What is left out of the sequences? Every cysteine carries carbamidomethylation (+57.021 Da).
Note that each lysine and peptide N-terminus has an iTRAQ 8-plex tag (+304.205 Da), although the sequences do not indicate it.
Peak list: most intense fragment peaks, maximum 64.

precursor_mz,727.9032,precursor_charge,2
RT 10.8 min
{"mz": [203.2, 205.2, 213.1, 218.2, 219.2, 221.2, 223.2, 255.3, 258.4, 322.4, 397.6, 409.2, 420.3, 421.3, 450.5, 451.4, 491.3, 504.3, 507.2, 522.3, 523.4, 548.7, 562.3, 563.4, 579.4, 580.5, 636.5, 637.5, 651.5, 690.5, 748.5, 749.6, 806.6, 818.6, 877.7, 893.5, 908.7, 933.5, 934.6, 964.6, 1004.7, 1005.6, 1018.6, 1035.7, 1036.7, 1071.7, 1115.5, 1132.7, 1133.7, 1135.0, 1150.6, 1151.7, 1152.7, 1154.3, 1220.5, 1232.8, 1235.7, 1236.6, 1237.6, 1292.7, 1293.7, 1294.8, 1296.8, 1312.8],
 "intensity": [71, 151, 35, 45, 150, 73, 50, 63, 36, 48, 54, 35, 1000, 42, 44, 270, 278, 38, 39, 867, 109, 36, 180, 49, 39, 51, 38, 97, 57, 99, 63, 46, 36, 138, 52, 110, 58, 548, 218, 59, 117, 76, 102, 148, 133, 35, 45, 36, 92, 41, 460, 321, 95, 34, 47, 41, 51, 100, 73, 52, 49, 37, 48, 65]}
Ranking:
- DAAQQDAK (confidence 0.99)
PTMs: only the fixed ones; Elemental formula: C47[13C]14H103N17[15N]2O21; Intensity explained: 59%
Peaks accounted for: b1 = 420.3, b1 isotope = 421.3, y1 = 451.4, b2 = 491.3, y2-H2O = 504.3, y2 = 522.3, y2 isotope = 523.4, b3 = 562.3, b3 isotope = 563.4, y3 = 637.5, b4 = 690.5, y4-NH3 = 748.5, b5 = 818.6, y5 = 893.5, b6 = 933.5, b6 isotope = 934.6, y6 = 964.6, b7 = 1004.7, b7 isotope = 1005.6, y7-NH3 = 1018.6, y7 = 1035.7

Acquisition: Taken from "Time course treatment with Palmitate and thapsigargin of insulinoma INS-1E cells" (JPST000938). Source species: Rattus rattus. Conditions of this sample: material: INS-1E insulinoma cells; strain: INS-1E. Digestion was done with trypsin. MS instrument: LTQ Orbitrap Velos | fragmentation: CID. MS2 resolution: low (0.5 m/z tolerance).